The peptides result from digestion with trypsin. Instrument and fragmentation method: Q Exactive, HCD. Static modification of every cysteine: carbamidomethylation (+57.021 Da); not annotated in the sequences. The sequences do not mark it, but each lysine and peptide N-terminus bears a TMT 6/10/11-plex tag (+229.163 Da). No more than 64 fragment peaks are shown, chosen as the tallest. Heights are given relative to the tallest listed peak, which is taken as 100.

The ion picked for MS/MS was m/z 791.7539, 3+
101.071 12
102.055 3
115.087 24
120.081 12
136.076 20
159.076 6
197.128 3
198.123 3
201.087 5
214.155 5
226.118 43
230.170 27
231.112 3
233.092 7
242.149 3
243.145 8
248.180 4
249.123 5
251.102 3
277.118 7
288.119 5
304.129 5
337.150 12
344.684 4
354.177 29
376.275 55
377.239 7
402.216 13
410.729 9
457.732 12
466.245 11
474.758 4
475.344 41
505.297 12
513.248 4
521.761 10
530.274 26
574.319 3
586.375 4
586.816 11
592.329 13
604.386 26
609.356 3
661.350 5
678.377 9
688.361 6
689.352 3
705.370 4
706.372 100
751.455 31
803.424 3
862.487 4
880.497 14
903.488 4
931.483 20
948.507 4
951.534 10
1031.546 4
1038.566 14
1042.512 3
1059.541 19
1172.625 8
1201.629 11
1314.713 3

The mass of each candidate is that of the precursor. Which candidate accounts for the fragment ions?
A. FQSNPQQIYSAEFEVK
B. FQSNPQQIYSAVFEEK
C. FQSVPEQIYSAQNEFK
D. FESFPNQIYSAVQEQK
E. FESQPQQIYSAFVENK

The answer is FQSNPQQIYSAEFEVK, option A. Matching b and y ions: 17 for A, 14 for B, 4 for C, 2 for D and 2 for E.

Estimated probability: 0.99
Assignments: 376.275 -> y1 +K | 475.344 -> y2 +V | 604.386 -> y3 +E | 751.455 -> y4 +F | 880.497 -> y5 +E | 951.534 -> y6 +A | 1038.566 -> y7 +S | 1201.629 -> y8 +Y | 1314.713 -> y9 +I | 377.239 -> b1 +F | 505.297 -> b2 +Q | 592.329 -> b3 +S | 706.372 -> b4 +N | 803.424 -> b5 +P | 931.483 -> b6 +Q | 1059.541 -> b7 +Q | 1172.625 -> b8 +I | 586.375 -> y3-H2O | 862.487 -> y5-H2O | 574.319 -> b3-H2O | 688.361 -> b4-H2O | 1042.512 -> b7-NH3 | 678.377 -> a4 | 903.488 -> a6 | 1031.546 -> a7 | 159.076 -> internal-SA | 198.123 -> internal-PQ-CO | 201.087 -> internal-AE | 214.155 -> internal-QI-CO | 226.118 -> internal-PQ | 233.092 -> internal-YS-H2O | 242.149 -> internal-QI | 249.123 -> internal-EF-CO | 251.102 -> internal-YS | 277.118 -> internal-EF | 288.119 -> internal-SAE | 354.177 -> internal-PQQ | 101.071 -> imm. Q | 102.055 -> imm. E | 120.081 -> imm. F | 136.076 -> imm. Y | 230.170 -> tag ion